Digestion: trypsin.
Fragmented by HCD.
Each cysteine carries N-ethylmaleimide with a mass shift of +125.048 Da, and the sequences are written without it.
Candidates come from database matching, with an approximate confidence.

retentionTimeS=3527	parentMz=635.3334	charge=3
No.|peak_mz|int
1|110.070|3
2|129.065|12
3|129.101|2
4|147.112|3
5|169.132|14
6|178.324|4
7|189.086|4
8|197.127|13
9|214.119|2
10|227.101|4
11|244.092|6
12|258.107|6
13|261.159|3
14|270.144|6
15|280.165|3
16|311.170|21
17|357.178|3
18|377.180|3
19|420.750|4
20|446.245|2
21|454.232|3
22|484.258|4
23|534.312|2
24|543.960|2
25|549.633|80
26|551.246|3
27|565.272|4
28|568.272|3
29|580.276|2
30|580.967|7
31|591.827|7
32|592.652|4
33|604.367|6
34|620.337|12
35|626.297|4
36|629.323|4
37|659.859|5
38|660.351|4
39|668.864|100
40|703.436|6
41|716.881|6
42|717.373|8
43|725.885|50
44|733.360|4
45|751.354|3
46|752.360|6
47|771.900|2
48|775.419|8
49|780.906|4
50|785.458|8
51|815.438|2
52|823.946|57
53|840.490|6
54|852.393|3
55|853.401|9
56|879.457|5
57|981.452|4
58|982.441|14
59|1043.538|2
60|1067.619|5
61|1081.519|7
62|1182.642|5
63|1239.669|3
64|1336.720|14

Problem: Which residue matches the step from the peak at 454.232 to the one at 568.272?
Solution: Delta = 114.040; match: asparagine (N) (residue mass 114.043).

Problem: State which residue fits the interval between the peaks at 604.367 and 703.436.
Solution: The gap amounts to 99.069; the matching residue is valine (V) at residue mass 99.068.

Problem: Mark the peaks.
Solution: 147.112: y1+ +K, 604.367: y6+, 703.436: y7+ +V, 840.490: y8+ +H, 420.750: y8++, 1067.619: y10+ +NL, 534.312: y10++, 1182.642: y11+ +N(deam), 591.827: y11++, 1239.669: y12+ +G, 620.337: y12++, 1336.720: y13+ +P, 668.864: y13++, 725.885: y14++ +N, 775.419: y15++ +V, 823.946: y16++ +P, 549.633: y16+++, 129.065: b2+ +GA, 258.107: b3+ +E, 454.232: b5+ +PV, 568.272: b6+ +N, 129.101: y1-H2O+, 659.859: y13-H2O++, 660.351: y13-NH3++, 716.881: y14-H2O++, 717.373: y14-NH3++, 815.438: y16-NH3++, 551.246: b6-NH3+, 629.323: prec-H2O+++, 169.132: int PV-CO, 197.127: int PV, 214.119: int VN, 227.101: int EP, 311.170: int PVN, 580.276: int PVNPGN(deam), 110.070: immonium H

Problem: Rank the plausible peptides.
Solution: {"GAEPVNPGN(deam)NLHVSGLSLK": "near certain, 98%"}